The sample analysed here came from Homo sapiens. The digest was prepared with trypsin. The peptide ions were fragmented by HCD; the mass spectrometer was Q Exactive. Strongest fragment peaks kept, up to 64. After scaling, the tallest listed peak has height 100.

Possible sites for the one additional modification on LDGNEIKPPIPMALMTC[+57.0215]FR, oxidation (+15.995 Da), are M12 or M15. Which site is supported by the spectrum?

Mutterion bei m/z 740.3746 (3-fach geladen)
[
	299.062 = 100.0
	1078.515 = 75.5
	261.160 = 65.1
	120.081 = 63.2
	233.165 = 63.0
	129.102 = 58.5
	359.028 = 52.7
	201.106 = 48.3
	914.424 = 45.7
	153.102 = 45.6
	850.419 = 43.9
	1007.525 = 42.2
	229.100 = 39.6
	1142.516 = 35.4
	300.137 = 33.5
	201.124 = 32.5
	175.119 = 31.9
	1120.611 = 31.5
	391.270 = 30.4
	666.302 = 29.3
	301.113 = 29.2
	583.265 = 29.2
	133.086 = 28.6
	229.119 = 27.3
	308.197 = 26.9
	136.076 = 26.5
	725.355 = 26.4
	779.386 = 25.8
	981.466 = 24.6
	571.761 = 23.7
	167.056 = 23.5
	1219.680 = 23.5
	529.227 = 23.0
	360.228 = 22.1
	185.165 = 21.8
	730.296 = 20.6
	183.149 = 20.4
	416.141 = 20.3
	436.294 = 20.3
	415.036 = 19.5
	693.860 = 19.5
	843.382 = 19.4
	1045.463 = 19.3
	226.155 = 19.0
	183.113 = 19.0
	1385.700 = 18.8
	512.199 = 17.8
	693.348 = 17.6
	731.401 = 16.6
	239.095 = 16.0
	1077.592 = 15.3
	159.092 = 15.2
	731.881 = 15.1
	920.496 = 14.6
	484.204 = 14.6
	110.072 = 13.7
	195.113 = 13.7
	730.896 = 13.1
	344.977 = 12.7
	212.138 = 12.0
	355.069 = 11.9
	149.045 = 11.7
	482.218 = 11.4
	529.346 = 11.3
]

The residue carrying it is M15: LDGNEIKPPIPMALM[+15.9949]TC[+57.0215]FR. M15 fits y5 at 730.296, y6 at 843.382 and y7 at 914.424; the alternative, M12, fails to.

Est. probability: 0.99
Ion assignments:
175.119,y1
482.218,y3
583.265,y4
730.296,y5
843.382,y6
914.424,y7
1045.463,y8
1142.516,y9
571.761,y9²⁺
725.355,y12²⁺
229.119,b2
529.227,b5
1077.592,b10
666.302,y5-CH4SO
779.386,y6-CH4SO
850.419,y7-CH4SO
981.466,y8-CH4SO
1078.515,y9-CH4SO
1385.700,y12-CH4SO
512.199,b5-NH3
201.124,a2
300.137,int PMA
301.113,int GNE
308.197,int PPI
416.141,int DGNE
436.294,int IKPP
120.081,Imm-F